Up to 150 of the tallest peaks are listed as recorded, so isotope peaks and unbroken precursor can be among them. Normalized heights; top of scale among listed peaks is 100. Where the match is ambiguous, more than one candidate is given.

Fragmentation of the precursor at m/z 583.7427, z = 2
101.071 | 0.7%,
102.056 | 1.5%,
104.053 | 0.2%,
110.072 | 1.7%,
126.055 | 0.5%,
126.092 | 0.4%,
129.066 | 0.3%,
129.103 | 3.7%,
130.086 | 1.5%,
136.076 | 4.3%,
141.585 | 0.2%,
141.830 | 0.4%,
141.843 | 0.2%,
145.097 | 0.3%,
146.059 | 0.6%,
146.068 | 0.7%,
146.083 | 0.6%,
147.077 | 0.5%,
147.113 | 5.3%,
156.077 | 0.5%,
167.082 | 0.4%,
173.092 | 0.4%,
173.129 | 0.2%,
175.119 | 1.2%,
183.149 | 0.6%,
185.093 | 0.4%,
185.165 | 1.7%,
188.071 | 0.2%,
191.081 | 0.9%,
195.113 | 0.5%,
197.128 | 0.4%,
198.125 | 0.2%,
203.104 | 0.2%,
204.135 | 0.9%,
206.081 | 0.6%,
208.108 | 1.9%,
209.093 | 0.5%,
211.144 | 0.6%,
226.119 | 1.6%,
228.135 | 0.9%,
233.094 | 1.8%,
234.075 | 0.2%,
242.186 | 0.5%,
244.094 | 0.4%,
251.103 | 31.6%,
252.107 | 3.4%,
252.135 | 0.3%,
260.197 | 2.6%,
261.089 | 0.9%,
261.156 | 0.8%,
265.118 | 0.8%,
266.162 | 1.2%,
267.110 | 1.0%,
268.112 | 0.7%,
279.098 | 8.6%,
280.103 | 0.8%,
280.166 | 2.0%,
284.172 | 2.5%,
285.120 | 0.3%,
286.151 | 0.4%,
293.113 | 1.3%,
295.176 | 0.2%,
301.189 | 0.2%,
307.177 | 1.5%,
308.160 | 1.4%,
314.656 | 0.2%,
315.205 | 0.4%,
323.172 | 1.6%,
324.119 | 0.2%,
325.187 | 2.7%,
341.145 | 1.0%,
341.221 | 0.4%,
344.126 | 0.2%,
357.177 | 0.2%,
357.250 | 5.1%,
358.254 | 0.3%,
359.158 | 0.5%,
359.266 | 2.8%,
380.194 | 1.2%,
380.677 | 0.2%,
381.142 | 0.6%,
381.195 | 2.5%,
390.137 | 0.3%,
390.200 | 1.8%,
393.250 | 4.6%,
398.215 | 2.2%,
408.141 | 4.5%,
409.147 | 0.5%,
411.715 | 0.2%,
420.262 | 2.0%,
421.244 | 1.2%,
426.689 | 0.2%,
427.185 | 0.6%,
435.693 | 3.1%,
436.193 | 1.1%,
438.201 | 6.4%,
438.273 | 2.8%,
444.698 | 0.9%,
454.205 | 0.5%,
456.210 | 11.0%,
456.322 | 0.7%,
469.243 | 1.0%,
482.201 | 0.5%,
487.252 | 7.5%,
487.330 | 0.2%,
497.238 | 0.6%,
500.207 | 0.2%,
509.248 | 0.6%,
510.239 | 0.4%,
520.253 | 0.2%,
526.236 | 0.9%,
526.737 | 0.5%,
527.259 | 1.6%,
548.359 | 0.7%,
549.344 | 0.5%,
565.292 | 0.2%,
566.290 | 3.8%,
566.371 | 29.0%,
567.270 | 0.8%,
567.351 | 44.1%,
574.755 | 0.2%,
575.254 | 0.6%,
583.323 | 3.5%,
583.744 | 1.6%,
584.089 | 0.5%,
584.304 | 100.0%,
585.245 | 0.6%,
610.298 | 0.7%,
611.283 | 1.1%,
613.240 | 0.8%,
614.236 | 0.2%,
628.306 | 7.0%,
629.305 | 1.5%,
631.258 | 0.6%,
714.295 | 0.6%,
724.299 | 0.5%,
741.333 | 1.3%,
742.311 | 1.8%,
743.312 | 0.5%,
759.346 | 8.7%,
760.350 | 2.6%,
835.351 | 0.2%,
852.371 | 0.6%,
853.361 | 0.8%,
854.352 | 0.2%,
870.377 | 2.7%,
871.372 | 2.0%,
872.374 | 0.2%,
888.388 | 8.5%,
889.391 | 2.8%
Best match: DYEMTENHK - near certain
PTMs: none; Formula: C48H71N13O19S; Theoretical neutral mass: 1165.4710 Da; Share of listed intensity explained: 30%; Bond coverage: 7 of 8; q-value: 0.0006; Organism: Gallus gallus; Residues whose order the peaks leave open: D1-Y2
Fragment assignments: y1 +K = 147.113 | y2 +H = 284.172 | y3 +N = 398.215 | y4 +E = 527.259 | y5 +T = 628.306 | y5^2 = 314.656 | y6 +M = 759.346 | y7 +E = 888.388 | y7^2 = 444.698 | b2 +DY = 279.098 | b3 +E = 408.141 | y1-H2O = 129.103 | y1-NH3 = 130.086 | y2-H2O = 266.162 | y4-H2O = 509.248 | y5-H2O = 610.298 | y5-NH3 = 611.283 | y6-H2O = 741.333 | y7-H2O = 870.377 | y7-H2O^2 = 435.693 | b2-H2O = 261.089 | a2 = 251.103 | parent^2 = 583.744 | int. TENH = 482.201 | imm. E = 102.056 | imm. M = 104.053 | imm. H = 110.072 | imm. Y = 136.076 | a2+i = 252.107 | b2+i = 280.103 | b3+i = 409.147 | y7-H2O^2+i = 436.193 | y5+i = 629.305 | y6+i = 760.350 | y7-H2O+i = 871.372 | y7-H2O+2i = 872.374 | y7+i = 889.391

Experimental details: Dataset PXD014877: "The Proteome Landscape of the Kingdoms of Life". Experimental condition: organism: Gallus gallus; fraction: high-pH fraction 7. Proteolysis was carried out with trypsin. Measured on Q Exactive (HCD).